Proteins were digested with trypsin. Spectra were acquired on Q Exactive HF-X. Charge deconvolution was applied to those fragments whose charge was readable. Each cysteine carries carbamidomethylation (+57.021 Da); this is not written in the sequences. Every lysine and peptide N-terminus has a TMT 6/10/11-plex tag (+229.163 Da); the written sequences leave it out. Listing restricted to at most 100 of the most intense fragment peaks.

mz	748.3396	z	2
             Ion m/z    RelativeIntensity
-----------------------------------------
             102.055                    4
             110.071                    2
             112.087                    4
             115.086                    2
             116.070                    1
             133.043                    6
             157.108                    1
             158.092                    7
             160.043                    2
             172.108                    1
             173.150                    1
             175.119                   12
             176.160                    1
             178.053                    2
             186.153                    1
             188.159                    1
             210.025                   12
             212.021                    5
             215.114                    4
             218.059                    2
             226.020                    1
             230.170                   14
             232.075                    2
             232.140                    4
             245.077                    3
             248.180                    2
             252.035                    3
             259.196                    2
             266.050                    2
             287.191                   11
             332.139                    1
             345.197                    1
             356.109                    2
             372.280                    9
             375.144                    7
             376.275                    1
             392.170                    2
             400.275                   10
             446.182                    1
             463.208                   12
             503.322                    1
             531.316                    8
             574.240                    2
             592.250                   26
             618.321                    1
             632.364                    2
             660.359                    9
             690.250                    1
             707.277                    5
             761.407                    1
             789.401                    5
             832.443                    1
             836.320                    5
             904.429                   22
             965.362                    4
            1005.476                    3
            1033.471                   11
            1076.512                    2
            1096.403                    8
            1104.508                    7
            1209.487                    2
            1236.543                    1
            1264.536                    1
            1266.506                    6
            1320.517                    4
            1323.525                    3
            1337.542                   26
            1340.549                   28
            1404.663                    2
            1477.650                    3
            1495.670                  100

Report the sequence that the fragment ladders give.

Precursor: m/z 748.3396; charge: 2+; neutral mass: 1494.665 Da.

With water plus a proton (19.018) as the starting point, the y ladder from the C-terminus reads:
y1 175.119: +156.101 = R
y2 232.140: +57.021 = G
y3 392.170: +160.030 = C(+57.02)
y4 463.208: +71.038 = A
y5 592.250: +129.042 = E
y6 707.277: +115.027 = D
y7 836.320: +129.043 = E
y8 965.362: +129.042 = E
y9 1096.403: +131.041 = M
y10 1209.487: +113.084 = L/I
Spacing between the final y ion and MH+: 286.18 = G with the terminal +229.16

b ions, from the N-terminus, starting at a proton (1.007):
b1 287.191: +286.184 = G with the terminal +229.16
b2 400.275: +113.084 = L/I
b3 531.316: +131.041 = M
b4 660.359: +129.043 = E
b5 789.401: +129.042 = E
b6 904.429: +115.028 = D
b7 1033.471: +129.042 = E
b8 1104.508: +71.037 = A
b9 1264.536: +160.028 = C(+57.02)
What remains between the final b ion and the whole peptide (MH+, less water)? 213.13 = a gap that fits G + R, or N + V (order open)

Result: GIMEEDEACGR, 1494.665 Da (calculated). The ladders do not distinguish L from I.

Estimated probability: 99%
Ion assignments: p = 1495.670 | y5 = 592.250 | b6 = 904.429 | cleaved tag = 230.170 | y1 = 175.119 | y4 = 463.208 | b7 = 1033.471 | b1 = 287.191 | b2 = 400.275 | a2 = 372.280 | b4 = 660.359 | y9 = 1096.403 | b3 = 531.316 | y1-NH3 = 158.092 | y3-NH3 = 375.144 | b8 = 1104.508 | immonium C(cam) = 133.043 | b5 = 789.401 | y7 = 836.320 | y6 = 707.277 | immonium R-NH3 = 112.087 | y2 = 232.140 | y2-NH3 = 215.114 | immonium E = 102.055 | y8 = 965.362 | a7 = 1005.476 | internal ED = 245.077 | y10 = 1209.487 | a1 = 259.196 | y3 = 392.170 | a8 = 1076.512 | internal CG = 218.059 | y5-H2O = 574.240 | internal AC = 232.075 | a4 = 632.364 | a5 = 761.407 | a3 = 503.322 | y4-NH3 = 446.182 | b9 = 1264.536 | y1-H2O = 157.108 | a9 = 1236.543 | y6-NH3 = 690.250